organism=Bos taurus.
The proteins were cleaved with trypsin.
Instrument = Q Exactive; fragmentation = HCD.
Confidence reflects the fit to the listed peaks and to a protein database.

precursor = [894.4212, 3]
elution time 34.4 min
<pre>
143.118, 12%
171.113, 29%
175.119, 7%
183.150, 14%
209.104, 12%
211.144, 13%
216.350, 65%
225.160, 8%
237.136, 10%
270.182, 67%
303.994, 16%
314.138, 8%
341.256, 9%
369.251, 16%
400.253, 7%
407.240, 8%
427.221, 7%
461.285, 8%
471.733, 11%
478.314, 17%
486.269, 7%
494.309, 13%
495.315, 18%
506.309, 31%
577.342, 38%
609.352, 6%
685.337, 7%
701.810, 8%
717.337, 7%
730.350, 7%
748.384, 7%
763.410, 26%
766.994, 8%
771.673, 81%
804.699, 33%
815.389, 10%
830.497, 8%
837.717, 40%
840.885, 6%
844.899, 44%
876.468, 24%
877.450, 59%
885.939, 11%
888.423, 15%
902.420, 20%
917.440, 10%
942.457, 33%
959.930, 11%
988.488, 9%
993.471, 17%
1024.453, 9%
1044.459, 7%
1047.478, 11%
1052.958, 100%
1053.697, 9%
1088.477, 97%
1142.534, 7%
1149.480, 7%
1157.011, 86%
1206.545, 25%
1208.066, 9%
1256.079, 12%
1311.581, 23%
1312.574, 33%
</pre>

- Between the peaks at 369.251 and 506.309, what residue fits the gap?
  Here the gap is 137.058, a match for histidine (H) with its residue mass of 137.059.

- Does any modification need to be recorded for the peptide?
  No.

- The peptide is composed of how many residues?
  The peptide has 27 residues.

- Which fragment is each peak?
  y1+ +R at 175.119, y7+ at 717.337, y9+ +SL at 917.440, y10+ +A at 988.488, y17++ at 844.899, y18++ +D at 902.420, y19++ +D at 959.930, y20++ +E at 1024.453, y21++ +G at 1052.958, y22++ +A at 1088.477, y23++ +H at 1157.011, y24++ +V at 1206.545, y24+++ at 804.699, y25++ +V at 1256.079, y25+++ at 837.717, b2+ +AV at 171.113, b3+ +V at 270.182, b4+ +V at 369.251, b5+ +H at 506.309, b6+ +A at 577.342, b8+ +GE at 763.410, b10+ +DD at 993.471, b21++ at 1047.478, y21-NH3++ at 1044.459, a2+ at 143.118, a4+ at 341.256, a5+ at 478.314, prec-H2O+++ at 888.423, internal HA at 209.104, internal VH at 237.136, internal VVHA at 407.240

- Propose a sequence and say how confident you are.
  AVVVHAGEDDMGRGGNQASLENGNAGR, very high